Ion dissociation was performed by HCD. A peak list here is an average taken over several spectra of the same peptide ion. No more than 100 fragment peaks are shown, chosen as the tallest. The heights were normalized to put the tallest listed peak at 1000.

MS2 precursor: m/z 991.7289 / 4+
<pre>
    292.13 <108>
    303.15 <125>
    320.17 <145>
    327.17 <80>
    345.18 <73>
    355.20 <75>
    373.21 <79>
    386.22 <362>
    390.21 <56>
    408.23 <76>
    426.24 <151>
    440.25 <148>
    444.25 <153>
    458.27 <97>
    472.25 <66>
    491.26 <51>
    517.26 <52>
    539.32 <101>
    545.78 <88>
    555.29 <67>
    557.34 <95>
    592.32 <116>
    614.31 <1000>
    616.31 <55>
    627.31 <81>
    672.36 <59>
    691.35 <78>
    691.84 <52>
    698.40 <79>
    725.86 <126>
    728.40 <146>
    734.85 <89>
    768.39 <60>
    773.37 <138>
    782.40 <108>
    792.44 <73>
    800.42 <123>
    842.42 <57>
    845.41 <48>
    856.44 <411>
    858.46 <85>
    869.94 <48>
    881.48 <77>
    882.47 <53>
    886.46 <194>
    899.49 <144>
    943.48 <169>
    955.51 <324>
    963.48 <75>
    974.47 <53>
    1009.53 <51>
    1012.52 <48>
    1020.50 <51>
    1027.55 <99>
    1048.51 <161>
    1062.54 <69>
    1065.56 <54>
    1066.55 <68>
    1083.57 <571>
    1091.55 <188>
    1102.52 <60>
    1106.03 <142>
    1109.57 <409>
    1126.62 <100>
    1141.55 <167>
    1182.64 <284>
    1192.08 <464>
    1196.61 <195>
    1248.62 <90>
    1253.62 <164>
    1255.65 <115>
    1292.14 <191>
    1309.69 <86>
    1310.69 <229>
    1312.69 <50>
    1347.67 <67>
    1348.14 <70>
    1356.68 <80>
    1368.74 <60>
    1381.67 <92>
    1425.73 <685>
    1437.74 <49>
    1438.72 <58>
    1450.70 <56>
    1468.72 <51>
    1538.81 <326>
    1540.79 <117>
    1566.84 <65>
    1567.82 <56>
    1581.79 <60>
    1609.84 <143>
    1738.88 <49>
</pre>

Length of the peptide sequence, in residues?
Length: 35 residues.

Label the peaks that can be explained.
y3 390.21; y4 491.26; y5 592.32; y7 792.44; y8 955.51; y9 1012.52; y10 1109.57; y10++ 555.29; y11 1196.61; y12 1309.69; y14 1566.84; y16 1738.88; y16++ 869.94; y19++ 1048.51; y20++ 1106.03; y21++ 1141.55; y22++ 1192.08; y23++ 1248.62; y24++ 1292.14; b2 320.17; b6 773.37; b7 886.46; b8 943.48; b8++ 472.25; b9++ 545.78; b10 1253.62; b10++ 627.31; b11 1381.67; b11++ 691.35; b12 1468.72; b12++ 734.85; b13 1581.79; b17++ 963.48; b18++ 1020.50; y10-H2O 1091.55; y25-NH3++ 1347.67; b2-NH3 303.15; b12-H2O 1450.70; b12-H2O++ 725.86; b13-H2O++ 782.40; a7 858.46; internal YQ 292.13; internal LSPG 355.20; internal SITA 373.21; internal EKLS 458.27

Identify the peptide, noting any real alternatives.
YRPNNQIGFYQSITADGNWGDEKLSPGYTVTTGWK, 99%

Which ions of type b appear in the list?
b2, b6, b7, b8, b9, b10, b11, b12, b13, b17 and b18.

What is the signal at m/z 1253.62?
At m/z 1253.62: b10, corresponding to the first 10 residues (YRPNNQIGFY), charge 1+.

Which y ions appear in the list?
y3, y4, y5, y7, y8, y9, y10, y11, y12, y14, y16, y19, y20, y21, y22, y23 and y24.

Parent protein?
Maltose/maltodextrin transport system permease protein MalF (malF, P02916), residues 228 to 262.